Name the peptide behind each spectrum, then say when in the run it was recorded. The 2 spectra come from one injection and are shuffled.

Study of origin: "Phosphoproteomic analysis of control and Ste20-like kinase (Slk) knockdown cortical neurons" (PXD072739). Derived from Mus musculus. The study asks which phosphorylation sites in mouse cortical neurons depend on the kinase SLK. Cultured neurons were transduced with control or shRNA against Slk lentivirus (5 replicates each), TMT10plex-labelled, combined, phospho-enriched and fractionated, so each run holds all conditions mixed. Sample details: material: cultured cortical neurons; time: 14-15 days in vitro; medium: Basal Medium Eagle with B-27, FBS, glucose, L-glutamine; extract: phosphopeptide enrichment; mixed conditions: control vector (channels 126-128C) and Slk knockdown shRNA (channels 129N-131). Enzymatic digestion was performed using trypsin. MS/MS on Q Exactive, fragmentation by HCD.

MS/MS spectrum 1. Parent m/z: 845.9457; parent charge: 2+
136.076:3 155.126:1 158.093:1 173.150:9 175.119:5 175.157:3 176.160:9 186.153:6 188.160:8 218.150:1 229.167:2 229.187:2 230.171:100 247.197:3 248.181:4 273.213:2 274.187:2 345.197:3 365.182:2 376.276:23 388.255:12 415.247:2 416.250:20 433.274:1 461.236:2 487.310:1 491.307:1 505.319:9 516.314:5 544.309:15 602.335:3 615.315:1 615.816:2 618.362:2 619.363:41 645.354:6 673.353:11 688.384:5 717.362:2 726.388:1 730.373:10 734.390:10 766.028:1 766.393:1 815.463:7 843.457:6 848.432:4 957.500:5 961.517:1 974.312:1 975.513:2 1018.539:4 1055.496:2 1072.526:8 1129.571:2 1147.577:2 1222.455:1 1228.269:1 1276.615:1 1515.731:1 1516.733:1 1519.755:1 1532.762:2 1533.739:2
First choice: [TMT6plex]-WQEGLNDNEK[TMT6plex] [0.99]
Peak identities:
tag ion 230.171
y(1) 376.276
a(1) 388.255
b(1) 416.250
y(2)-H2O 487.310
y(2) 505.319
a(2) 516.314
b(2) 544.309
y(3)-NH3 602.335
y(3) 619.363
a(3) 645.354
b(3) 673.353
y(4)-NH3 717.362
b(4) 730.373
y(4) 734.390
a(5) 815.463
b(5) 843.457
y(5) 848.432
b(6) 957.500
y(6) 961.517
y(7) 1018.539
b(7)-NH3 1055.496
b(7) 1072.526
y(8)-H2O 1129.571
y(8) 1147.577
Elution time: 85.0 minutes

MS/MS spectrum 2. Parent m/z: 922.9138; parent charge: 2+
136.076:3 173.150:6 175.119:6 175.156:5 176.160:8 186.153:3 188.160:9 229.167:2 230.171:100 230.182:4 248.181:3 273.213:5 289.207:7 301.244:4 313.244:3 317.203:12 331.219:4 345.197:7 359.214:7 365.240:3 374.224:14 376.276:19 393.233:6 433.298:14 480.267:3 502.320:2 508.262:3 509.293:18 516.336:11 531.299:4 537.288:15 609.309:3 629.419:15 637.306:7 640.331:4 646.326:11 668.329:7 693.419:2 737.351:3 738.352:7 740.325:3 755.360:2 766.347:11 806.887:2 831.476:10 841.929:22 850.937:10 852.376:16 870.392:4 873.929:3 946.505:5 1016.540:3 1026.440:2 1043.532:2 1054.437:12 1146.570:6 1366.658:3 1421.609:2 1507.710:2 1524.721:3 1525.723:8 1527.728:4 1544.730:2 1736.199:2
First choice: [TMT6plex]-SGYMSDS[Phospho]DLM[Oxidation]GK[TMT6plex] [0.98]
Peak identities:
imm. Y 136.076
tag ion 230.171
a(1) 289.207
b(1) 317.203
b(2) 374.224
y(1) 376.276
y(2) 433.298
a(3) 509.293
y(3)-CH4SO 516.336
b(3) 537.288
y(4)-CH4SO 629.419
a(4) 640.331
b(4) 668.329
y(4) 693.419
b(5)-H2O 737.351
b(5) 755.360
b(6)-H2O 852.376
b(6) 870.392
precursor-H3PO4²⁺ 873.929
b(8)-H3PO4 1054.437
Elution time: 88.6 minutes